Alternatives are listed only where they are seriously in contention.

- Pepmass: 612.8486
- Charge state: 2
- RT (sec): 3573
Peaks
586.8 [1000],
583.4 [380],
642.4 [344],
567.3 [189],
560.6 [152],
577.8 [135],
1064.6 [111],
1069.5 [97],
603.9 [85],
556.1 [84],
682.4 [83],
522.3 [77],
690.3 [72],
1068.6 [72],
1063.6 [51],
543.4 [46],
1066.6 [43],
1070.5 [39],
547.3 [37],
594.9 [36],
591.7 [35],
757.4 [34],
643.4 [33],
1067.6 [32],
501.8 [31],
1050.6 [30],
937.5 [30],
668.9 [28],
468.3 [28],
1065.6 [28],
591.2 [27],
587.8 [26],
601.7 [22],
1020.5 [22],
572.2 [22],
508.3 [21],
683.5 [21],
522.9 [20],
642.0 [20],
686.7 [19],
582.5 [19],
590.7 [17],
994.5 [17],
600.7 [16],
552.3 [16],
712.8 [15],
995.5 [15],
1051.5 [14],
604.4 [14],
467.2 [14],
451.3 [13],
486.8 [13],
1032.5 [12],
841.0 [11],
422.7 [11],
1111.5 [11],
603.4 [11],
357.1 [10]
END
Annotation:
mz,ion
543.4,y5
642.4,y6
757.4,y7
468.3,b1
583.4,b2
682.4,b3
937.5,b6
1050.6,b7
603.9,precursor-H2O++
643.4,y6 isotope
683.5,b3 isotope
1051.5,b7 isotope
Best hit: (+304.21)-YDVPGTLR
Chance of being right: 0.99
Modified residues: a TMTpro tag on the N-terminus; Chemical formula: C49[13C]7H90N12[15N]2O16; Precursor mass error: -0.7 ppm; Intensity explained: 29%; Species: Streptomyces formicae

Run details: The origin of the sample is Streptomyces formicae. The study examines how the formicamycin biosynthetic gene cluster in Streptomyces formicae is regulated by its pathway-specific regulators, including the redox-sensitive MarR-family repressor ForJ. Whole-cell proteomics compared wild type with a forJ deletion mutant grown on solid medium, using TMT16plex multiplexing with high-pH reversed-phase fractionation. Sample conditions: material: whole-cell biomass; medium: SFM agar; time: 5 days growth. Proteins were digested with trypsin. Acquired on Orbitrap Eclipse with CID. Fragment tolerance: 0.5 m/z.